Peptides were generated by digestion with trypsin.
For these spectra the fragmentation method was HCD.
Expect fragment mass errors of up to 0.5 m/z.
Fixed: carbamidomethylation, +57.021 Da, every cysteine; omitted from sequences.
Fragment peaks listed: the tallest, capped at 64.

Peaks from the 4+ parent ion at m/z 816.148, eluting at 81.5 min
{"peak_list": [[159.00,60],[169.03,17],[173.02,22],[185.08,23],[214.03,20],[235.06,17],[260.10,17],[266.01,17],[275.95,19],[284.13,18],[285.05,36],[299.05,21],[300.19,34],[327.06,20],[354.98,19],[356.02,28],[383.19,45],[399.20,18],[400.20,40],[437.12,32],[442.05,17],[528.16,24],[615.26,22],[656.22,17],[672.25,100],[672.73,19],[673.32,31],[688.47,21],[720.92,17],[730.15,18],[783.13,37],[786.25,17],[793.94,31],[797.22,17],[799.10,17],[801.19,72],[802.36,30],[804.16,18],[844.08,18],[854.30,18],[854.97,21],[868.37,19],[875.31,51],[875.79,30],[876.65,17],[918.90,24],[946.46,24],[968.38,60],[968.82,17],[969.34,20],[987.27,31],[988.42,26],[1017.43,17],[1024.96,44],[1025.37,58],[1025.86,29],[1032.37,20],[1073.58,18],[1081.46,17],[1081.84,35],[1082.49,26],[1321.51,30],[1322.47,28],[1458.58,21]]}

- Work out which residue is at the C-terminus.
  R, arginine.

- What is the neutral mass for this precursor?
  3260.563 Da. Working: subtract the proton mass 1.00728 from the m/z, then multiply by 4.

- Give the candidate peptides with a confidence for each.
  AEVHWCAPSSPVHQYWLLLWEGSGAPQR
Estimated probability: 0.99

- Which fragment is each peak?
  imm W = 159.00; a2 = 173.02; y2-H2O = 285.05; b3 = 300.19; y3 = 400.20; b4 = 437.12; y5 = 528.16; y6 = 615.26; y7 = 672.25; b6 = 783.13; b14++ = 793.94; y8 = 801.19; y8 isotope = 802.36; b7 = 854.30; b15++ = 875.31; b16++ = 968.38; y9 = 987.27; b17++ = 1025.37; b18++ = 1081.84; y10-H2O = 1082.49; b12 = 1321.51; b12 isotope = 1322.47; b13 = 1458.58

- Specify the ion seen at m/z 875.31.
  m/z 875.31 is assigned as b15++, that is, the first 15 residues (AEVHWCAPSSPVHQY), charge 2+.

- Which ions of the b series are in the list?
  b3, b4, b6, b7, b12, b13, b14, b15, b16, b17 and b18.

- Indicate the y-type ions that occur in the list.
  y3, y5, y6, y7, y8 and y9.

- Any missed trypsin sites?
  The peptide contains none.